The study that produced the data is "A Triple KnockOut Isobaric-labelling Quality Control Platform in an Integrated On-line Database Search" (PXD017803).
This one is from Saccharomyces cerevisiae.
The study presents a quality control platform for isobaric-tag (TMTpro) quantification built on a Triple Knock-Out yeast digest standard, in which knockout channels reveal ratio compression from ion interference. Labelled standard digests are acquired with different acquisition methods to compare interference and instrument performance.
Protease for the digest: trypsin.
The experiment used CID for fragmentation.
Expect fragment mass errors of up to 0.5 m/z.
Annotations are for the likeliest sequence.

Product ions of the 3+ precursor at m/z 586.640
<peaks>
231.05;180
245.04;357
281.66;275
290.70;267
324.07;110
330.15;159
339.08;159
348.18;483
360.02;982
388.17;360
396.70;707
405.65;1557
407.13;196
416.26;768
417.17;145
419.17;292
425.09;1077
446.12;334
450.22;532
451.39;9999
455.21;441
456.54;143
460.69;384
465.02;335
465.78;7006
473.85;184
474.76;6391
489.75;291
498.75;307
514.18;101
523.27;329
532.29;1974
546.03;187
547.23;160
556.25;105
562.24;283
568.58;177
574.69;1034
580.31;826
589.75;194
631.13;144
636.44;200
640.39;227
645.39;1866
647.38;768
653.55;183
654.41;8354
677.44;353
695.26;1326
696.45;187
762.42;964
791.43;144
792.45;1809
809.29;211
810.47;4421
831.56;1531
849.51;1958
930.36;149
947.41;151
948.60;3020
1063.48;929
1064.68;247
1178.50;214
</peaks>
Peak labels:
  290.70 y_2 2+
  348.18 y_3 2+
  405.65 y_4 2+
  416.26 b_5-H2O 2+
  419.17 b_1
  425.09 b_5 2+
  451.39 y_1
  455.21 y_5 2+
  465.78 b_6-H2O 2+
  474.76 b_6 2+
  489.75 y_6-H2O 2+
  498.75 y_6 2+
  523.27 b_7-H2O 2+
  532.29 b_2 or b_7 2+
  562.24 y_2-H2O
  580.31 y_2
  645.39 b_9-H2O 2+
  647.38 b_3
  654.41 b_9 2+
  677.44 y_3-H2O
  695.26 y_3
  696.45 y_3 13C
  762.42 b_4
  792.45 y_4-H2O
  810.47 y_4
  831.56 b_5-H2O
  849.51 b_5
  948.60 b_6
  1063.48 b_7
  1178.50 b_8
Sequences that fit:
1) [+304.2054]-NLDDSVDDEK[+304.2054], 99%
Modified residues: an iTRAQ 8-plex tag on the N-terminus and an iTRAQ 8-plex tag on K10
Elemental formula: C59[13C]14H120N18[15N]2O29
Calculated monoisotopic mass: 1756.8940 Da
Intensity explained: 87%
Cleavages seen: 8 of 9
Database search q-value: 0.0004
Precursor neutral mass: 1756.898 Da
Residues the ladder does not order: L2-D3